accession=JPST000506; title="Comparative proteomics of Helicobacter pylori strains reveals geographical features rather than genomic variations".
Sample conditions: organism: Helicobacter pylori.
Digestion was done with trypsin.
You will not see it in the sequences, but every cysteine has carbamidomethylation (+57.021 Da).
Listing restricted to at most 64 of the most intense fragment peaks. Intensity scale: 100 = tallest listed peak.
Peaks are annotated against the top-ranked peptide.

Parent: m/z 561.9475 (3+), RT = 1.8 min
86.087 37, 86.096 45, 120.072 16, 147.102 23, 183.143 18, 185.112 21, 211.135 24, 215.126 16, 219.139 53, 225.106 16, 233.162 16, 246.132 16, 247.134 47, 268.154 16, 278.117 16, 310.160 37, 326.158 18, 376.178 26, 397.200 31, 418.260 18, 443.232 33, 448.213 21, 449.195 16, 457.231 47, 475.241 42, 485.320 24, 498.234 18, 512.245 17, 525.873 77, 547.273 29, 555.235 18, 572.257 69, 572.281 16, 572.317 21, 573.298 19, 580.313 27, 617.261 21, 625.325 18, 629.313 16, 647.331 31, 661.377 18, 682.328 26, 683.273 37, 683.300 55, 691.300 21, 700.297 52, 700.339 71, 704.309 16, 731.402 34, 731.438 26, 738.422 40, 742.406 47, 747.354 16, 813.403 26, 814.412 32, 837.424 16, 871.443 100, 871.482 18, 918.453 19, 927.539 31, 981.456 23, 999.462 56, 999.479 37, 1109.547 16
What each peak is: none made
Shortlist: none found